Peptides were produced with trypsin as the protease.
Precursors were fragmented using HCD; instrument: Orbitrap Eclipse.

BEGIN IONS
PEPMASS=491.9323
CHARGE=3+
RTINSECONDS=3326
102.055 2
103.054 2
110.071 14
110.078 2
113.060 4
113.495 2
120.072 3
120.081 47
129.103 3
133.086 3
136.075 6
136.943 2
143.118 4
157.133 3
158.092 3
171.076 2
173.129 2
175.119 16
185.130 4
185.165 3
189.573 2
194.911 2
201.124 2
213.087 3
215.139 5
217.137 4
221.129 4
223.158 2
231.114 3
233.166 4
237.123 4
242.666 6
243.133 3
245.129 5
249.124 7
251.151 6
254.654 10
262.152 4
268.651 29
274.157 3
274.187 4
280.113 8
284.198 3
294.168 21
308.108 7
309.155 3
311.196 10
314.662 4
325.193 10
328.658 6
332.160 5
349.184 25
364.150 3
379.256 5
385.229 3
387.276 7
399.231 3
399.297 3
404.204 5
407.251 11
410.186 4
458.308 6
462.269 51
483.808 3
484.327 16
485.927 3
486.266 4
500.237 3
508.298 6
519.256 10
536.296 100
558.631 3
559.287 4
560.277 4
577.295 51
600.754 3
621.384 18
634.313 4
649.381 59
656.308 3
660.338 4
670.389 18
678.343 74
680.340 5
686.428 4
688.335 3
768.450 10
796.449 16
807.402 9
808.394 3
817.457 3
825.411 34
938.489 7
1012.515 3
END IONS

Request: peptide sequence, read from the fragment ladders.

The precursor appears at m/z 491.9323 with charge 3+; its neutral mass is 1472.775 Da.

In the y series, reading runs from the C-terminus and begins at water plus a proton (19.018):
y1 175.119: +156.101 = R
y2 262.152: +87.033 = S
y3 349.184: +87.032 = S
y4 462.269: +113.085 = L/I
y5 577.295: +115.026 = D
y6 678.343: +101.048 = T
y7 825.411: +147.068 = F
y8 938.489: +113.078 = L/I
Step from the final y ion to the whole peptide (MH+): 535.29 = a gap that this step does not resolve

The b series goes from the N-terminus, and its starting value is a proton (1.007):
b2 294.168: +293.161 = a gap that could be H + R
b3 407.251: +113.083 = L/I
b4 536.296: +129.045 = E
b5 649.381: +113.085 = L/I
b6 796.449: +147.068 = F
b8 1012.515: +216.066 = a gap that could be D + T, or E + S

Putting the steps together: <293.161>LELFTDLSSR. This is not a full sequence. Leu and Ile weigh the same, so both are written L.

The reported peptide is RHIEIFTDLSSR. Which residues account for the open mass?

- RH: calculated 293.160, observed 293.161
Its calculated mass is 1472.774 Da, and the precursor gives 1472.775.

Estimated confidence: 99%
Labelled peaks: 102.055 [imm E], 110.071 [imm H], 120.081 [imm F], 158.092 [y1-NH3], 173.129 [int LS-CO], 175.119 [y1], 201.124 [int LS], 215.139 [int IE-CO], 221.129 [int FT-CO], 223.158 [int HI-CO], 231.114 [int FT-H2O], 243.133 [int IE], 249.124 [int FT], 251.151 [int HI], 262.152 [y2], 268.651 [b4^2], 294.168 [b2], 325.193 [b5^2], 332.160 [y3-NH3], 349.184 [y3], 364.150 [int FTD], 379.256 [a3], 404.204 [y7-H2O^2], 407.251 [b3], 462.269 [y4], 485.927 [prec-H2O^3], 486.266 [prec-H2O^3 13C], 508.298 [a4], 536.296 [b4], 559.287 [y5-H2O], 577.295 [y5], 621.384 [a5], 649.381 [b5], 660.338 [y6-H2O], 678.343 [y6], 768.450 [a6], 796.449 [b6], 807.402 [y7-H2O], 825.411 [y7], 938.489 [y8], 1012.515 [b8]